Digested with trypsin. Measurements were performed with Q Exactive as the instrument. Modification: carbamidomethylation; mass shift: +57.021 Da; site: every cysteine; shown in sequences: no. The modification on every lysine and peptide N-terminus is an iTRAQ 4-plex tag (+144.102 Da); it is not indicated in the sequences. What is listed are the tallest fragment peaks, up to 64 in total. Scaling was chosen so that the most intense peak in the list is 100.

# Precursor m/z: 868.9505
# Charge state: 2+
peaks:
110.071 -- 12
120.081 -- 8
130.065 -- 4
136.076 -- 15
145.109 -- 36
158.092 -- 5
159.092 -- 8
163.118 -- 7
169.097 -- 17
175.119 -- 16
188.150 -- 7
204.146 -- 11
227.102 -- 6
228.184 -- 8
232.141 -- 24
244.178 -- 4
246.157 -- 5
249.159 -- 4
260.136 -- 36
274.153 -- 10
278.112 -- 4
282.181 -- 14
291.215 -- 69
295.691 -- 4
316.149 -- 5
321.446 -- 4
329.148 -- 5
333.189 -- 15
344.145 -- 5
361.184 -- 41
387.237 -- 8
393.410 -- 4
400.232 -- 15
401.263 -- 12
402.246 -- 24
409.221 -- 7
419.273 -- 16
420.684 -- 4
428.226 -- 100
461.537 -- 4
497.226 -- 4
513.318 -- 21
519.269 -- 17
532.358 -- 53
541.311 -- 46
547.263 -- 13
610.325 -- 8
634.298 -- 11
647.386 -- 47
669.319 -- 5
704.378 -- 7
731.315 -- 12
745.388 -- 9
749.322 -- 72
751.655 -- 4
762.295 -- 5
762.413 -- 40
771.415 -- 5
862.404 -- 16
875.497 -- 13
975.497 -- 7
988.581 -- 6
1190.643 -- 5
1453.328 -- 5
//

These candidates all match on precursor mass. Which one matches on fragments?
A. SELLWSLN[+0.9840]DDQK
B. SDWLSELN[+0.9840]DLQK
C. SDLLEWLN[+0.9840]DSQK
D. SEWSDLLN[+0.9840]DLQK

D fits best.

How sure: 0.99
Peaks accounted for:
m/z 749.322: b5
m/z 291.215: y1
m/z 532.358: y3
m/z 647.386: y4
m/z 361.184: b2
m/z 762.413: y5
m/z 145.109: whole tag
m/z 402.246: y2-NH3
m/z 232.141: b1
m/z 519.269: a3
m/z 862.404: b6
m/z 419.273: y2
m/z 333.189: a2
m/z 547.263: b3
m/z 875.497: y6
m/z 731.315: b5-H2O
m/z 401.263: y2-H2O
m/z 634.298: b4
m/z 204.146: a1
m/z 745.388: y5-NH3
m/z 159.092: imm(W)
m/z 975.497: b7
m/z 988.581: y7
m/z 1190.643: y9
m/z 344.145: int. LN[+0.9840]D
m/z 316.149: int. SDL